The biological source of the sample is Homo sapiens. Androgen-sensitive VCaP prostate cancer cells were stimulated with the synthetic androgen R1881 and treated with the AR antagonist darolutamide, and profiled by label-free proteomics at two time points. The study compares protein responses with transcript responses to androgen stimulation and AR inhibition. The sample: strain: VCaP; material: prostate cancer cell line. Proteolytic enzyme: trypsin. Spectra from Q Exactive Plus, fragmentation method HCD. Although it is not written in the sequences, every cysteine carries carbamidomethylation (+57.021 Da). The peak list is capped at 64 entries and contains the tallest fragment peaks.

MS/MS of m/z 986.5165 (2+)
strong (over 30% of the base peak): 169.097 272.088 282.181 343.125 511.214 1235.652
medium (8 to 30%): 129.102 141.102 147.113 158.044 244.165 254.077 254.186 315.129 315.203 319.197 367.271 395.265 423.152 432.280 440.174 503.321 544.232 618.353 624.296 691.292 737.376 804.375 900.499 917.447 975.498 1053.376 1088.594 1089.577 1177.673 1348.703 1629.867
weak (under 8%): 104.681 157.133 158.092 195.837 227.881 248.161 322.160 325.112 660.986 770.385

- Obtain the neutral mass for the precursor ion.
  Subtract 1.00728 from the m/z and multiply the result by 2: 1971.018 Da.

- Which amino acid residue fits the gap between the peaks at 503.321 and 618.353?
  With a residue mass of 115.027, aspartate (D) matches the gap of 115.032.

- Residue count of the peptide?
  Length: 18 residues.

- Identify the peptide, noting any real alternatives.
  (+27.99)-ENAPAIIFIDEIDAIATK (probable)

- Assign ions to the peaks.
  129.102 -> y1-H2O; 141.102 -> AP-CO internal; 147.113 -> y1; 158.044 -> b1; 169.097 -> AP internal; 248.161 -> y2; 254.077 -> b2-H2O; 272.088 -> b2; 282.181 -> PAI internal; 315.129 -> a3; 319.197 -> y3; 325.112 -> b3-H2O; 343.125 -> b3; 395.265 -> PAII internal; 423.152 -> b4-NH3; 432.280 -> y4; 440.174 -> b4; 503.321 -> y5; 511.214 -> b5; 618.353 -> y6; 624.296 -> b6; 737.376 -> b7; 975.498 -> y9; 1088.594 -> y10; 1235.652 -> y11

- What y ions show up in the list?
  y1, y2, y3, y4, y5, y6, y9, y10 and y11.

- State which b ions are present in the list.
  b1, b2, b3, b4, b5, b6 and b7.

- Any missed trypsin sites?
  No.

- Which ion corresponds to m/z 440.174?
  At m/z 440.174: b4, corresponding to the first 4 residues (ENAP), charge 1+.